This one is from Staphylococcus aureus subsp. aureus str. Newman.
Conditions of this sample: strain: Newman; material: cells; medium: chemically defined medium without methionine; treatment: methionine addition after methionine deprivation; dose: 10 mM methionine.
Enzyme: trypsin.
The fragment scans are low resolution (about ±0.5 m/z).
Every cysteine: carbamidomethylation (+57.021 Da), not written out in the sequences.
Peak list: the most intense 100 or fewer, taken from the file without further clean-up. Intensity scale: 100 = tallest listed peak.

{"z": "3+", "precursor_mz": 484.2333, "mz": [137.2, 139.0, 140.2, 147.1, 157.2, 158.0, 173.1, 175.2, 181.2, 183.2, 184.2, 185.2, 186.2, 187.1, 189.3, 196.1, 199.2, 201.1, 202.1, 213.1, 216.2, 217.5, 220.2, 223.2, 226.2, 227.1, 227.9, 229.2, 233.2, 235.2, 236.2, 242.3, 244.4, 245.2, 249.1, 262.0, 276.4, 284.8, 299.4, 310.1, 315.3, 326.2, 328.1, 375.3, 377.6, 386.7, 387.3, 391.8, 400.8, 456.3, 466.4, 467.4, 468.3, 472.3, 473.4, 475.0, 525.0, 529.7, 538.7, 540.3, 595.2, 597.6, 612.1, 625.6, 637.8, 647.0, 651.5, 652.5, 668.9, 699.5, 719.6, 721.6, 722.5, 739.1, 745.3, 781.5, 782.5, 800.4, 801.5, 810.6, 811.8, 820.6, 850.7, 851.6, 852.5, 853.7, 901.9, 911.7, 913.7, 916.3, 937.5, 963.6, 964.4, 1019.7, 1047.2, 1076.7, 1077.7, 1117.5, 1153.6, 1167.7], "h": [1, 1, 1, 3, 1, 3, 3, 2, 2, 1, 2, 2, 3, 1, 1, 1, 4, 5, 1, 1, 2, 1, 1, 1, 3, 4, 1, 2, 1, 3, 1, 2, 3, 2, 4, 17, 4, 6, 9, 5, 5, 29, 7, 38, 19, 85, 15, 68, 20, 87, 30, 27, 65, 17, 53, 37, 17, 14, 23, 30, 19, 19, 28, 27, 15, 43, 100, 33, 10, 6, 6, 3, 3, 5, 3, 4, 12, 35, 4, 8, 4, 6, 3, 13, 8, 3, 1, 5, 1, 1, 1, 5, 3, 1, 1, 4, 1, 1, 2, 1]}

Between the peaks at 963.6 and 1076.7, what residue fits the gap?
gap=113.1; residue=leucine or isoleucine (L/I); residue mass=113.1

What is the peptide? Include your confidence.
1) GTEHDPYYLLDK | near certain

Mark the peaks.
147.1  y1
375.3  y3
651.5  y5
326.2  y5++
911.7  y7
456.3  y7++
647.0  y10++
540.3  b5
800.4  b7
400.8  b7++
963.6  b8
1076.7  b9
538.7  b9++
595.2  b10++
637.8  y10-H2O++
391.8  b7-H2O++
473.4  b8-H2O++
529.7  b9-H2O++
652.5  y5 13C
801.5  b7 13C
964.4  b8 13C
1077.7  b9 13C

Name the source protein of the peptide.
S-formylglutathione hydrolase (estA, A0A0H3KFB7), residues 175 to 186.